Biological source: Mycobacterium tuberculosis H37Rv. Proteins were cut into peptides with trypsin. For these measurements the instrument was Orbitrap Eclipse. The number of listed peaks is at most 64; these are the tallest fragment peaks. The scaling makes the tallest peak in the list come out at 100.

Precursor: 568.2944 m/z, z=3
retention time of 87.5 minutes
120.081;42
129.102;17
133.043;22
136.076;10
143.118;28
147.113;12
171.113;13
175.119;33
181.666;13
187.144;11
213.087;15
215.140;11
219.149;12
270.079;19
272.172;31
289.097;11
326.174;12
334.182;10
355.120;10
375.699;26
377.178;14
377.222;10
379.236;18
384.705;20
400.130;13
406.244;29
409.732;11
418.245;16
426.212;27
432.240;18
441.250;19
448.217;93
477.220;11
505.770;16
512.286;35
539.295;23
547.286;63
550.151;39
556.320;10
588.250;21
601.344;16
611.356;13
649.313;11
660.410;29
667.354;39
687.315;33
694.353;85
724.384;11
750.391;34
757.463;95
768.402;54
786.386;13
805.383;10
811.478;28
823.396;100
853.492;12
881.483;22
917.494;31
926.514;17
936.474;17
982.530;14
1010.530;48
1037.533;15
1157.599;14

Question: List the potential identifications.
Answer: {"AVEC[Carbamidomethyl]QVVC[Carbamidomethyl]PPFVAVK": 0.99}

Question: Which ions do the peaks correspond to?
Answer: 147.113 (y1) | 660.410 (y6) | 757.463 (y7) | 379.236 (y7++) | 917.494 (y8) | 171.113 (b2) | 588.250 (b5) | 687.315 (b6) | 786.386 (b7) | 129.102 (y1-H2O) | 143.118 (a2) | 441.250 (internal-PPFV) | 512.286 (internal-PPFVA) | 611.356 (internal-PPFVAV) | 120.081 (F immonium) | 133.043 (C(cam) immonium)
Likely interfering peptide: RPGDLQTLEFVASDR, 3+, precursor 568.63. Ions: 175.119 (y1) | 377.178 (y3) | 426.212 (b4) | 448.217 (y4) | 539.295 (b5) | 547.286 (y5) | 667.354 (b6) | 694.353 (y6) | 768.402 (b7) | 823.396 (y7) | 881.483 (b8) | 1010.530 (b9) | 1037.533 (y9) | 1157.599 (b10)